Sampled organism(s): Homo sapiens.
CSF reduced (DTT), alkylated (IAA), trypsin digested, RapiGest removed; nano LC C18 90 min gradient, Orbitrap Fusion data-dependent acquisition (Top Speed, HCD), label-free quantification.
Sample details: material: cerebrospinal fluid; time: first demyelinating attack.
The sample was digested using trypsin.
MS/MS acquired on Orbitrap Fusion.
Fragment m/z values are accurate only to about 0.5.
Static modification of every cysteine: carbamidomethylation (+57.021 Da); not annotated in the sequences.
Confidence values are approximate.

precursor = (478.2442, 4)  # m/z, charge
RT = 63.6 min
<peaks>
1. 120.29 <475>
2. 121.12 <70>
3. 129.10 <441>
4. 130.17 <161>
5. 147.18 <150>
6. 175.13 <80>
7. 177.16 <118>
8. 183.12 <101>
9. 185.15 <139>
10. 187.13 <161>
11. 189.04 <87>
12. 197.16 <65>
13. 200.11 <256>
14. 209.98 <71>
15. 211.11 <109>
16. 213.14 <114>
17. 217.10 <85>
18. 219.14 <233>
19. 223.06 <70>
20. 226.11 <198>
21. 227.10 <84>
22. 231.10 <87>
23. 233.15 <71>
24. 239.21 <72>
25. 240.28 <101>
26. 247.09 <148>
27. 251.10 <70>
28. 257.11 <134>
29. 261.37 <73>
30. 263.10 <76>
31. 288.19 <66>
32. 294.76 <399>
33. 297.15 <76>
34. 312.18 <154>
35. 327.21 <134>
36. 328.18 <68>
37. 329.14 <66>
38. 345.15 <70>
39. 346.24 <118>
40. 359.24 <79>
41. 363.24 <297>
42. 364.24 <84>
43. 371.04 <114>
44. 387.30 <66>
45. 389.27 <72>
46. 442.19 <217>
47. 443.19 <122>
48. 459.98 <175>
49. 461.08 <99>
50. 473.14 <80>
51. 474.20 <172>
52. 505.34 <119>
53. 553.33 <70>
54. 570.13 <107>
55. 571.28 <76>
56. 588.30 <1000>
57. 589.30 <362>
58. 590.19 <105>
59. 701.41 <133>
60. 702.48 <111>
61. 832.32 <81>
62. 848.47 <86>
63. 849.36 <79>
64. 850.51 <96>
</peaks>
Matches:
1) AQGFTEDTIVFLPQTDK: 99%
Matched intensity: 47% | Backbone bonds with an ion: 9 of 16 | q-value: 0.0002 | Protein's organism: Homo sapiens
Fragment assignments: y5 at 588.30; imm F at 120.29; y1-H2O at 129.10; y5 2+ at 294.76; y5 isotope at 589.30; y3 at 363.24; b2 at 200.11; y1 at 147.18; b3 at 257.11; y6 at 701.41; b5 at 505.34; b2-NH3 at 183.12; b8 at 850.51; y7 at 848.47; y3 isotope at 364.24; b8-H2O at 832.32; b3-H2O at 239.21; y3-H2O at 345.15